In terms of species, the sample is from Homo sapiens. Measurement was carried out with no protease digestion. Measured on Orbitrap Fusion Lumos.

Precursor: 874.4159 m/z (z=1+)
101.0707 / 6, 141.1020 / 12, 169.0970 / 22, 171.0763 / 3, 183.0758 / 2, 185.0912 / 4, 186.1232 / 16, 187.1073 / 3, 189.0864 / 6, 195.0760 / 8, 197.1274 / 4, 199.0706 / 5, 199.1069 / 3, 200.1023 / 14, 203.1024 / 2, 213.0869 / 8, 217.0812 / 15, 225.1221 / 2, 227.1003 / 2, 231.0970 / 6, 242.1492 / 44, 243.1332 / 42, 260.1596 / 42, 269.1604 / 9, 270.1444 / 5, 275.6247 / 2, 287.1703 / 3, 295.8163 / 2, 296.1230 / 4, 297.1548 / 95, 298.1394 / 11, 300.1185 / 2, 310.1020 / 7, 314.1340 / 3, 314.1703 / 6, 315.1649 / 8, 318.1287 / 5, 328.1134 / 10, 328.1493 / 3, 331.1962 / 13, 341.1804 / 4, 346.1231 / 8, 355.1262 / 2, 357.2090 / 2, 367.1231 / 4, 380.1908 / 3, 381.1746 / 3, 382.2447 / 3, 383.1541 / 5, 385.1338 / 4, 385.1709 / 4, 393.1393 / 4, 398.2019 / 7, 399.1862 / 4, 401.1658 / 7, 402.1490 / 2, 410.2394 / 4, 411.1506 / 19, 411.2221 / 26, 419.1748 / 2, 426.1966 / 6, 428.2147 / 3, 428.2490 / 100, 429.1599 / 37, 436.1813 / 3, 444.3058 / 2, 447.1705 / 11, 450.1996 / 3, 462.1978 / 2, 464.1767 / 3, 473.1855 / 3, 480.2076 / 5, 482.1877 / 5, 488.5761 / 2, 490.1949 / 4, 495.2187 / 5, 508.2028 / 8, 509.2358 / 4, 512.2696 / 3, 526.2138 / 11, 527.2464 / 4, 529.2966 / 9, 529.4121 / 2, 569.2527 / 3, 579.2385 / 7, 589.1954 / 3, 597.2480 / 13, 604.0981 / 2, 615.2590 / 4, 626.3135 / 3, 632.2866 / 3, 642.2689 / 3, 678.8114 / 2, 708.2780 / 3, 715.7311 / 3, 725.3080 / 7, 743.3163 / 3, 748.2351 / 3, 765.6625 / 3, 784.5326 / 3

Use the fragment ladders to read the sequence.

A precursor at m/z 874.4159 with charge 1+ means a neutral mass of 873.409 Da.

The y series is read from the C-terminus and starts from water plus a proton (19.018):
y2 260.1596: +241.1418 = a gap (could be L/I + Q, in either order)
y3 331.1962: +71.0366 = A
y4 428.2490: +97.0528 = P
y5 529.2966: +101.0476 = T
From the final y ion to the full peptide (MH+): 345.12 = a gap that this step does not resolve

b series, read from the N-terminus, starting from a proton (1.007):
b2 231.0970: +230.0897 = a gap (could be E + T, or M + V, in either order)
b3 346.1231: +115.0261 = D
b4 447.1705: +101.0474 = T
b6 615.2590: +168.0885 = a gap (could be A + P, in either order)
b7 743.3163: +128.0573 = Q
How far from the last b ion to MH+ minus water? 113.09 = L/I

Combined: [gap 230.0897]DTPAQL. These steps give only the mass of each gap. Read L as L or I.

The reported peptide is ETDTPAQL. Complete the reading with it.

ET accounts for the 230.0897 gap (calc. 230.090).
Whole peptide: calculated 873.408 Da, measured 873.409.

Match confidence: secure, 99%
Marked peaks: y2 at 260.1596 | y3 at 331.1962 | y4 at 428.2490 | y5 at 529.2966 | b2 at 231.0970 | b3 at 346.1231 | b4 at 447.1705 | b6 at 615.2590 | b7 at 743.3163 | y2-H2O at 242.1492 | y4-H2O at 410.2394 | y4-NH3 at 411.2221 | y5-NH3 at 512.2696 | y6-H2O at 626.3135 | b4-H2O at 429.1599 | b5-H2O at 526.2138 | b6-H2O at 597.2480 | b7-H2O at 725.3080 | a2 at 203.1024 | a3 at 318.1287 | a4 at 419.1748 | internal-TPA at 270.1444 | internal-DTP-H2O at 296.1230 | internal-PAQ at 297.1548 | internal-DTP at 314.1340 | internal-DTPA at 385.1709 | internal-TPAQ at 398.2019 | imm(Q) at 101.0707